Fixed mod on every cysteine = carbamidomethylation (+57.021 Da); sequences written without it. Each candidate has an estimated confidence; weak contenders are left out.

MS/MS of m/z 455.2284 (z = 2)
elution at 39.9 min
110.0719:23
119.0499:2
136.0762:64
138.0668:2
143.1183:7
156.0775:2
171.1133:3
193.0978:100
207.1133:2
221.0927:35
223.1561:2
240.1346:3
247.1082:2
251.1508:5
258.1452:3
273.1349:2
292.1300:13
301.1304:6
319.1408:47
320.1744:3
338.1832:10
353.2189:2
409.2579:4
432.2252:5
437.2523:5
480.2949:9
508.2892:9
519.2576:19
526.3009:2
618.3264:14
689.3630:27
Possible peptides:
1) GYAVSLHY, 99%
Molecular formula: C43H60N10O12; Explained intensity: 91%; Protein match: Protein FAM43A (FAM43A, Q8N2R8); Residues whose order the peaks leave open: G1-Y2, H7-Y8
Marked peaks: 193.0978 a2, 136.0762 imm. Y, 319.1408 y2, 221.0927 b2, 689.3630 y6, 110.0719 imm. H, 519.2576 y4, 618.3264 y5, 292.1300 b3, 338.1832 int. SLH, 143.1183 int. AV-CO, 301.1304 y2-H2O, 432.2252 y3, 251.1508 int. LH, 437.2523 int. VSLH, 171.1133 int. AV, 258.1452 int. AVS, 320.1744 int. SLH-H2O, 240.1346 int. AVS-H2O, 223.1561 int. LH-CO

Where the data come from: Source species: Homo sapiens. Which fragmentation method? HCD.